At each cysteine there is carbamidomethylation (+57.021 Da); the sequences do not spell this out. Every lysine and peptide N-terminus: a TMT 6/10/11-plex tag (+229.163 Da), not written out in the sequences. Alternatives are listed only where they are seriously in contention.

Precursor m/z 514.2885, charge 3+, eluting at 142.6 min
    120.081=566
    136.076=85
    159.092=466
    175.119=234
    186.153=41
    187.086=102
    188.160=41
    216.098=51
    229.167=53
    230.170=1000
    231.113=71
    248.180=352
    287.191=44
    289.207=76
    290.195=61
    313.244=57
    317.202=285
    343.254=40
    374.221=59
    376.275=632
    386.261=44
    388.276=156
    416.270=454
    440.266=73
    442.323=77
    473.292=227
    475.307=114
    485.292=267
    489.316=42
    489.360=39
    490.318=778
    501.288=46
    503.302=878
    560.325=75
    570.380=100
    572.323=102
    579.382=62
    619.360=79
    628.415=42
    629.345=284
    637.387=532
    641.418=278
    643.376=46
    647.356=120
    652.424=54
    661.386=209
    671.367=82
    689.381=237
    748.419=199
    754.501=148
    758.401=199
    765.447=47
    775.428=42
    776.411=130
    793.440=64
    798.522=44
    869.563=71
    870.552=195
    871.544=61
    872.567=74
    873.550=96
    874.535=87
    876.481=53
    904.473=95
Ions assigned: 230.17 [intact tag] | 503.30 [b3] | 490.32 [y2] | 376.28 [y1] | 120.08 [immonium F] | 637.39 [y3] | 159.09 [immonium W] | 416.27 [b2] | 317.20 [b1] | 485.29 [b3-H2O] | 689.38 [b4] | 473.29 [y2-NH3] | 661.39 [a4] | 748.42 [y4-NH3] | 758.40 [b5-H2O] | 388.28 [a2] | 776.41 [b5] | 475.31 [a3] | 904.47 [b6] | 671.37 [b4-H2O] | 289.21 [a1] | 876.48 [a6] | 216.10 [int. SQ] | 765.45 [y4]
Putative IDs:
1) SVSWSQFNK [secure]
Elemental formula: C65[13C]8H111N15[15N]2O19
Monoisotopic mass: 1539.8451 Da
Precursor error: -0.9 ppm
Explained intensity: 68%
Bond coverage: 8 of 8
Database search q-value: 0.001
Taxon: Homo sapiens
Observed mass: 1539.844 Da
Residues the ladder does not order: none
Probable second peptide in the scan: GIGLAIVR [z=2] - 175.12 [y1] | 570.38 [b4] | 628.42 [y6] | 641.42 [b5] | 754.50 [b6]

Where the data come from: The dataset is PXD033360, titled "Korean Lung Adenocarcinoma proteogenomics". Sample species: Homo sapiens. The digestion used trypsin. Instrument: Q Exactive, HCD.